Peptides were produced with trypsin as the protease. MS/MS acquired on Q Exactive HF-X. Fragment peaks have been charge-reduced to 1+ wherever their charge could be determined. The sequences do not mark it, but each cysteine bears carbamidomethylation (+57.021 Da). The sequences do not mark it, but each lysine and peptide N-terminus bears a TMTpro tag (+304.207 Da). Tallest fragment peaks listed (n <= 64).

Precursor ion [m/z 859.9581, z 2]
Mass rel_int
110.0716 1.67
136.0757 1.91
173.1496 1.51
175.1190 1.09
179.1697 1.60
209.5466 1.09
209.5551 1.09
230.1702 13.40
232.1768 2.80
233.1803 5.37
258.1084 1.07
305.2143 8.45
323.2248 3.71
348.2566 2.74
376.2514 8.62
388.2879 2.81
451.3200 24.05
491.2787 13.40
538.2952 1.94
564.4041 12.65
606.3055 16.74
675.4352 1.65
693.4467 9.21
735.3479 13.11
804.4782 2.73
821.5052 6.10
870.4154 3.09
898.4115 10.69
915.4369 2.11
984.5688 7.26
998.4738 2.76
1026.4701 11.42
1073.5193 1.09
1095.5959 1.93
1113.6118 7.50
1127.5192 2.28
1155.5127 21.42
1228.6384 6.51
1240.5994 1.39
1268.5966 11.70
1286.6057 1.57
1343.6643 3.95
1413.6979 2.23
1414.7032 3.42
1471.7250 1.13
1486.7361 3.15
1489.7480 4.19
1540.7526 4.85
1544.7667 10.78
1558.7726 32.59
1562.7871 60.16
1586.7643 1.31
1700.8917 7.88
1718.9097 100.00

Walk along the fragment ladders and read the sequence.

A neutral mass of 1717.902 Da follows from the precursor at m/z 859.9581 with charge 2+.

Beginning at water plus a proton (19.018), read the y ions from the C-terminus:
y1 451.3200: +432.3022 = K(+304.21)
y2 564.4041: +113.0841 = L/I
y3 693.4467: +129.0426 = E
y4 821.5052: +128.0585 = Q
y5 984.5688: +163.0636 = Y
y6 1113.6118: +129.0430 = E
y7 1228.6384: +115.0266 = D
y8 1343.6643: +115.0259 = D
MH+ - last y ion: 375.24 = A with the terminal +304.21

With a proton (1.007) as the starting point, the b ladder from the N-terminus reads:
b1 376.2514: +375.2441 = A with the terminal +304.21
b2 491.2787: +115.0273 = D
b3 606.3055: +115.0268 = D
b4 735.3479: +129.0424 = E
b5 898.4115: +163.0636 = Y
b6 1026.4701: +128.0586 = Q
b7 1155.5127: +129.0426 = E
b8 1268.5966: +113.0839 = L/I
How far from the last b ion to MH+ minus water? 432.30 = K(+304.21)

So the match is ADDEYQELK, and its mass works out to 1717.902 Da. Caveat: nothing in these steps tells L from I.

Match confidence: 99%
Assigned peaks: y1+ at 451.3200, y2+ at 564.4041, y3+ at 693.4467, y4+ at 821.5052, y5+ at 984.5688, y6+ at 1113.6118, y7+ at 1228.6384, y8+ at 1343.6643, b1+ at 376.2514, b2+ at 491.2787, b3+ at 606.3055, b4+ at 735.3479, b5+ at 898.4115, b6+ at 1026.4701, b7+ at 1155.5127, b8+ at 1268.5966, y3-H2O+ at 675.4352, y4-NH3+ at 804.4782, y6-H2O+ at 1095.5959, a1+ at 348.2566, a5+ at 870.4154, a6+ at 998.4738, a7+ at 1127.5192, a8+ at 1240.5994, precursor+ at 1718.9097, imm Y at 136.0757, whole tag at 305.2143